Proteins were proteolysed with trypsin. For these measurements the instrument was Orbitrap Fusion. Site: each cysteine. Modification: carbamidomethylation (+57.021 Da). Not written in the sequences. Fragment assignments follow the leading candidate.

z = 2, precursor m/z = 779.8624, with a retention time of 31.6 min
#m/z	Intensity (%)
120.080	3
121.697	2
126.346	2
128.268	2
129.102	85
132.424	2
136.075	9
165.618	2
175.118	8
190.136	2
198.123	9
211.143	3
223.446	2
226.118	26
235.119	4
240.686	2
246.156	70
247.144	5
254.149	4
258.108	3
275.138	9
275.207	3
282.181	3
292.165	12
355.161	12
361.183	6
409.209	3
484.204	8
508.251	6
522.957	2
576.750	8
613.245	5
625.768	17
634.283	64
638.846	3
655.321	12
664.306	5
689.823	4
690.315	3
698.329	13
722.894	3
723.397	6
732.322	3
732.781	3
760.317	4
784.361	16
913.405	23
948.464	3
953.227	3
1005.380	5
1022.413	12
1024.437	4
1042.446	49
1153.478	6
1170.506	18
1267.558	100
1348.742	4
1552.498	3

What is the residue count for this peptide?
12 residues.

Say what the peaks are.
y1 +R	175.118
y2 +A	246.156
y3 +D	361.183
y4 +F	508.251
y5 +F	655.321
y6 +E	784.361
y7 +E	913.405
y8 +E	1042.446
y9 +Q	1170.506
y10 +P	1267.558
y10(2+)	634.283
y11(2+) +K	698.329
b2 +YK	292.165
y8-H2O	1024.437
y9-NH3	1153.478
y9-H2O(2+)	576.750
y10-NH3(2+)	625.768
y11-NH3(2+)	689.823
b2-NH3	275.138
internal PQ-CO	198.123
internal PQ	226.118
internal QE	258.108
internal PQE	355.161
internal PQEE	484.204
internal PQEEE	613.245
internal PQEEEF	760.317
immonium F	120.080
immonium Y	136.075

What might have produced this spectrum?
YKPQEEEFFDAR (confidence 99%)